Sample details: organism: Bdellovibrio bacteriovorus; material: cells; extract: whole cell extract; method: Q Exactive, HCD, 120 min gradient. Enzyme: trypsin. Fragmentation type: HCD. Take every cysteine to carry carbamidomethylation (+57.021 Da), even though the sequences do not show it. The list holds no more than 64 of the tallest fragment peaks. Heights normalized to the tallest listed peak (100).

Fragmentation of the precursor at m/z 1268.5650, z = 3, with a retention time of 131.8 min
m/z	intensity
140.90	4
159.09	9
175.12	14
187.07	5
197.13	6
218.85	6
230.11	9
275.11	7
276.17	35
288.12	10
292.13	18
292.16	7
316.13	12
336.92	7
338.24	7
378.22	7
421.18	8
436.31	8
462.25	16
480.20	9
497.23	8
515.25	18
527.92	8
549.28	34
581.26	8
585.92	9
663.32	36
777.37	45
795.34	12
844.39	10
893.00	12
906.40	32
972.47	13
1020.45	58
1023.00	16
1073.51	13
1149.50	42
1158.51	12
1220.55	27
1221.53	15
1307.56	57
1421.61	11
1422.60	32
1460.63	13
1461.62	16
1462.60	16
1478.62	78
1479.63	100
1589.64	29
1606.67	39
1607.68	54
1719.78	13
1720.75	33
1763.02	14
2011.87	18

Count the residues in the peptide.
Number of residues: 33.

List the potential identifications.
GETQVTDQLTGYGQWEYQIQGNSAENENNSWTR, very high, 99%

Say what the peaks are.
y1: 175.12
y2: 276.17
y3: 462.25
y4: 549.28
y5: 663.32
y6: 777.37
y7: 906.40
y8: 1020.45
y9: 1149.50
y11: 1307.56
y12: 1421.61
y13: 1478.62
y14: 1606.67
y15: 1719.78
b2: 187.07
b3: 288.12
b5: 515.25
b9: 972.47
b10: 1073.51
y13-H2O: 1460.63
y13-NH3: 1461.62
y14-NH3: 1589.64
y14-NH3++: 795.34
b5-H2O: 497.23
internal-TQ: 230.11
internal-YQ: 292.13
internal-WE: 316.13
Imm-W: 159.09
y13 iso1: 1479.63
y14 iso1: 1607.68

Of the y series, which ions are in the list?
y1, y2, y3, y4, y5, y6, y7, y8, y9, y11, y12, y13, y14 and y15.

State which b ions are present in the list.
b2, b3, b5, b9 and b10.

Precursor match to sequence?
m/z (calc) = 1268.5650; error = 0.0 ppm.

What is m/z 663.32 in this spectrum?
Assignment for m/z 663.32: y5, i.e. the last 5 residues (NSWTR), charge 1+.